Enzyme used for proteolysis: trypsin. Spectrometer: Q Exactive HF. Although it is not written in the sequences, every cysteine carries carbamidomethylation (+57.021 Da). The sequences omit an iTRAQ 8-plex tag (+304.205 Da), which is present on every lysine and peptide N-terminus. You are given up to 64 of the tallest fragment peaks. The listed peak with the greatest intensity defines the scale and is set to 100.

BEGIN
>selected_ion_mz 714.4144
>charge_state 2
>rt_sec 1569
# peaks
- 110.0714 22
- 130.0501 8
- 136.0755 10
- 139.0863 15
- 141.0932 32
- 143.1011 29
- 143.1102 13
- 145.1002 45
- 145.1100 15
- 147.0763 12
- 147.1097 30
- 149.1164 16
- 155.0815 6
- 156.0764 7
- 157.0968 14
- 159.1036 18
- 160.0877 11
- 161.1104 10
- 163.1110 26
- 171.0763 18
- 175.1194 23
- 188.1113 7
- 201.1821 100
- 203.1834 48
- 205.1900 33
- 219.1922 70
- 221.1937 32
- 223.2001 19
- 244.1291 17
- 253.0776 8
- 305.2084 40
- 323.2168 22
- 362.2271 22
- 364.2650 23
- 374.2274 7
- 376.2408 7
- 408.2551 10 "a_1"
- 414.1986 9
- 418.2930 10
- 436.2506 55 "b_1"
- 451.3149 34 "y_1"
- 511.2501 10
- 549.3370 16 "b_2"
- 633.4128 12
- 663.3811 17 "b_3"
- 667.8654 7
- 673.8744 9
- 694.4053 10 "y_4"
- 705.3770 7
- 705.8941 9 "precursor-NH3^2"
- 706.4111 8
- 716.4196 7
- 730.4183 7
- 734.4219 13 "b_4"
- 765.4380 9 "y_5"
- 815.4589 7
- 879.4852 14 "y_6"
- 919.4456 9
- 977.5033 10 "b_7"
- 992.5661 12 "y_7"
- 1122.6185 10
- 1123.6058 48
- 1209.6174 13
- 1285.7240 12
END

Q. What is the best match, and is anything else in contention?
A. MINAGGEK (0.99)

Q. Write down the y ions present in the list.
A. y1, y4, y5, y6 and y7.

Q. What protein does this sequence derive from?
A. Putative poly(A) polymerase (C7M84_000331, A0A423TWW1), residues 104 to 111.